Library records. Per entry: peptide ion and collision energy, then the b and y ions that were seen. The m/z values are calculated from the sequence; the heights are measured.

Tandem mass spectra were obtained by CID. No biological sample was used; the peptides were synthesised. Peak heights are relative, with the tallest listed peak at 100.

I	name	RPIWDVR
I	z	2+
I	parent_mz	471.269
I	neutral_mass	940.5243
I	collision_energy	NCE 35
m/z|Abundance %|Annotation
175.119|5|y(1)
254.161|1|b(2)
274.187|96|y(2)
277.166|1|b(4)²⁺
288.150|1|y(4)²⁺
334.679|1|b(5)²⁺
367.245|1|b(3)
384.214|1|b(6)²⁺
389.214|1|y(3)
393.219|1|y(6)²⁺
553.325|1|b(4)
575.294|1|y(4)
668.352|100|b(5)
688.378|1|y(5)
767.420|2|b(6)
785.430|3|y(6)
//

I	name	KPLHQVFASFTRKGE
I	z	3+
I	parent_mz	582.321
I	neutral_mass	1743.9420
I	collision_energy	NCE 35
m/z|Abundance %|Annotation
167.092|1|y(3)²⁺
170.123|1|b(3)²⁺
205.082|2|y(2)
226.155|5|b(2)
245.143|4|y(4)²⁺
302.682|2|b(5)²⁺
333.177|2|y(3)
339.239|2|b(3)
352.216|4|b(6)²⁺
369.201|4|y(6)²⁺
412.717|16|y(7)²⁺
425.750|8|b(7)²⁺
448.235|8|y(8)²⁺
461.269|14|b(8)²⁺
476.298|9|b(4)
489.278|5|y(4)
504.785|9|b(9)²⁺
521.769|14|y(9)²⁺
571.304|38|y(10)²⁺
578.319|1|b(10)²⁺
590.326|11|y(5)
604.357|2|b(5)
635.333|7|y(11)²⁺
703.425|23|b(6)
703.862|23|y(12)²⁺
706.893|5|b(12)²⁺
737.394|15|y(6)
760.404|26|y(13)²⁺
770.941|7|b(13)²⁺
799.452|53|b(14)²⁺
808.931|100|y(14)²⁺
824.426|18|y(7)
850.493|4|b(7)
895.463|9|y(8)
921.531|10|b(8)
1008.562|1|b(9)
1042.532|5|y(9)
1141.600|2|y(10)
1155.631|1|b(10)
1269.659|1|y(11)
//

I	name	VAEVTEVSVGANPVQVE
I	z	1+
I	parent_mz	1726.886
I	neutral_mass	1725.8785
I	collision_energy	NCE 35
m/z|Abundance %|Annotation
571.309|6|y(5)
629.314|3|b(6)
685.352|9|y(6)
728.383|8|b(7)
756.389|1|y(7)
813.410|30|y(8)
815.415|4|b(8)
912.479|14|y(9)
914.483|9|b(9)
971.504|7|b(10)
999.511|43|y(10)
1042.542|12|b(11)
1098.579|7|y(11)
1156.584|31|b(12)
1227.622|5|y(12)
1253.637|4|b(13)
1328.669|4|y(13)
1352.706|13|b(14)
1427.738|3|y(14)
1480.764|25|b(15)
1556.780|5|y(15)
1579.833|100|b(16)
1627.817|1|y(16)
//

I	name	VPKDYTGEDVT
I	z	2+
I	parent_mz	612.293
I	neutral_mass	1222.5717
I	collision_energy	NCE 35
m/z|Abundance %|Annotation
197.128|1|b(2)
219.134|3|y(2)
302.160|3|b(5)²⁺
325.223|3|b(3)
334.161|1|y(3)
352.684|1|b(6)²⁺
381.195|1|b(7)²⁺
440.250|4|b(4)
445.716|5|b(8)²⁺
463.203|1|y(4)
503.230|100|b(9)²⁺
514.233|1|y(9)²⁺
520.225|3|y(5)
552.764|89|b(10)²⁺
562.759|35|y(10)²⁺
603.314|8|b(5)
621.273|3|y(6)
704.361|12|b(6)
761.383|3|b(7)
784.336|2|y(7)
890.425|19|b(8)
899.363|2|y(8)
1005.452|39|b(9)
1027.458|6|y(9)
1104.521|16|b(10)
1124.511|4|y(10)
//

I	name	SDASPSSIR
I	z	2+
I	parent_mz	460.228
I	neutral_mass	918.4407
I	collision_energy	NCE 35
m/z|Abundance %|Annotation
175.119|5|y(1)
203.066|18|b(2)
274.103|14|b(3)
280.164|8|y(5)²⁺
288.203|1|y(2)
323.680|1|y(6)²⁺
359.198|6|y(7)²⁺
361.135|42|b(4)
375.235|2|y(3)
545.220|1|b(6)
559.320|100|y(5)
632.252|1|b(7)
646.352|27|y(6)
717.389|34|y(7)
745.336|2|b(8)
832.416|1|y(8)
//

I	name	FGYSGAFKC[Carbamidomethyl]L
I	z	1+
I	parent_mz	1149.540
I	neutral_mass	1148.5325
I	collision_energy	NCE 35
m/z|Abundance %|Annotation
368.160|1|b(3)
420.228|20|y(3)
455.193|3|b(4)
512.214|3|b(5)
567.296|33|y(4)
583.251|24|b(6)
638.333|10|y(5)
695.354|20|y(6)
730.320|69|b(7)
782.387|38|y(7)
858.414|82|b(8)
945.450|31|y(8)
1002.471|9|y(9)
1018.445|100|b(9)
//

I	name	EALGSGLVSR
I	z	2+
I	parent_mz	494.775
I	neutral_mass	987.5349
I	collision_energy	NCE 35
m/z|Abundance %|Annotation
175.119|8|y(1)
201.087|17|b(2)
262.151|93|y(2)
314.171|13|b(3)
338.193|2|y(7)²⁺
361.219|90|y(3)
371.193|5|b(4)
394.735|69|y(8)²⁺
430.253|3|y(9)²⁺
458.225|6|b(5)
474.303|18|y(4)
515.246|1|b(6)
531.325|100|y(5)
618.357|52|y(6)
628.330|7|b(7)
675.378|88|y(7)
727.398|7|b(8)
788.462|25|y(8)
814.430|2|b(9)
//

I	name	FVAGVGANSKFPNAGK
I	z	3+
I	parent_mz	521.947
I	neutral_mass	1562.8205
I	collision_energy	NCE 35
m/z|Abundance %|Annotation
147.113|1|y(1)
204.134|1|y(2)
243.637|1|y(5)²⁺
247.144|9|b(2)
275.171|1|y(3)
317.171|1|y(6)²⁺
318.181|1|b(3)
375.203|1|b(4)
381.219|1|y(7)²⁺
389.214|1|y(4)
466.253|1|b(10)²⁺
474.271|2|b(5)
481.756|1|y(9)²⁺
486.267|1|y(5)
517.275|1|y(10)²⁺
531.293|1|b(6)
539.788|1|b(11)²⁺
545.786|5|y(11)²⁺
588.314|1|b(12)²⁺
595.320|2|y(12)²⁺
602.330|1|b(7)
623.831|6|y(13)²⁺
633.336|1|y(6)
645.336|1|b(13)²⁺
659.349|100|y(14)²⁺
708.883|2|y(15)²⁺
709.365|2|b(15)²⁺
716.373|1|b(8)
761.430|1|y(7)
803.405|1|b(9)
848.462|1|y(8)
931.500|1|b(10)
962.505|1|y(9)
1078.568|1|b(11)
1189.632|1|y(12)
//

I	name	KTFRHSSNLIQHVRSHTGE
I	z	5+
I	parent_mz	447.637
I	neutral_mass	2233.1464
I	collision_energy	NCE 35
m/z|Abundance %|Annotation
148.060|6|y(1)
189.113|1|b(3)²⁺
205.082|2|y(2)
222.098|1|y(4)²⁺
224.131|1|b(5)³⁺
230.150|1|b(2)
253.142|1|b(6)³⁺
262.468|1|y(7)³⁺
267.163|2|b(4)²⁺
282.152|2|b(7)³⁺
306.130|4|y(3)
308.155|1|y(8)³⁺
320.167|3|b(8)³⁺
335.693|1|b(5)²⁺
350.841|2|y(9)³⁺
357.861|6|b(9)³⁺
377.218|1|b(3)
379.209|2|b(6)²⁺
388.535|7|y(10)³⁺
393.199|4|y(7)²⁺
395.556|3|b(10)³⁺
422.725|3|b(7)²⁺
426.230|10|y(11)³⁺
443.188|1|y(4)
461.728|14|y(8)²⁺
464.244|2|y(12)³⁺
479.746|38|b(8)²⁺
483.928|4|b(12)³⁺
493.255|4|y(13)³⁺
516.951|23|b(13)³⁺
525.757|100|y(9)²⁺
530.221|11|y(5)
533.319|3|b(4)
536.288|87|b(9)²⁺
567.952|2|y(15)³⁺
568.985|6|b(14)³⁺
582.299|18|y(10)²⁺
592.830|6|b(10)²⁺
597.996|11|b(15)³⁺
619.986|1|y(16)³⁺
638.841|3|y(11)²⁺
643.682|1|b(16)³⁺
656.860|2|b(11)²⁺
669.009|1|y(17)³⁺
670.378|1|b(5)
677.365|1|b(17)³⁺
686.322|1|y(6)
695.863|2|y(12)²⁺
696.372|2|b(18)³⁺
702.691|1|y(18)³⁺
725.389|1|b(12)²⁺
739.379|1|y(13)²⁺
785.390|2|y(7)
844.442|1|b(7)
852.974|1|b(14)²⁺
922.449|1|y(8)
929.475|1|y(16)²⁺
1015.543|1|b(17)²⁺
//